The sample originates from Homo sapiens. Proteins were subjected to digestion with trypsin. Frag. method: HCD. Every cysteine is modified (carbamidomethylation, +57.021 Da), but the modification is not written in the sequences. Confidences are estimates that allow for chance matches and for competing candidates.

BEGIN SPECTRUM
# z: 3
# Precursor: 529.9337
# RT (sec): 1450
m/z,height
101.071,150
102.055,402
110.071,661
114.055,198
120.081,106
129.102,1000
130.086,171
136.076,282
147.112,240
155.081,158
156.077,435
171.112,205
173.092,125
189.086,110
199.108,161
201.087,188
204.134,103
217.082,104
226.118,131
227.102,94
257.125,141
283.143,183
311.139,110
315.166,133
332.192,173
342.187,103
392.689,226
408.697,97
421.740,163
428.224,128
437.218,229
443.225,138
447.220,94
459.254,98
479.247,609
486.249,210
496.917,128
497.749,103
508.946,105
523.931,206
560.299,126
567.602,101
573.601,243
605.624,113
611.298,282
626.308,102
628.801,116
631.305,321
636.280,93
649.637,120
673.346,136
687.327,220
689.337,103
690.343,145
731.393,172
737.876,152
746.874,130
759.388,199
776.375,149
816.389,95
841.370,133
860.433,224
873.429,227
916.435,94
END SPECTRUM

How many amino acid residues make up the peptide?
It has 14 residues.

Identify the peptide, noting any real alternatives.
1) [Acetyl]-AEDKTKPSELDQGK, 0.99

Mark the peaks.
y1-H2O (129.102), imm(E) (102.055), y1 (147.112), y8^2 (437.218), y8 (873.429), precursor-H2O^3 (523.931), b1 (114.055), y3 (332.192), y1-NH3 (130.086), y13^2 (737.876), imm(Q) (101.071), y7 (776.375), y12^2 (673.346), y3-NH3 (315.166), y5 (560.299), b11^2 (628.801), y6 (689.337), y2 (204.134), y4 (447.220)

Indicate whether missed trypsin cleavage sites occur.
Missed cleavage count: 1; located after K4.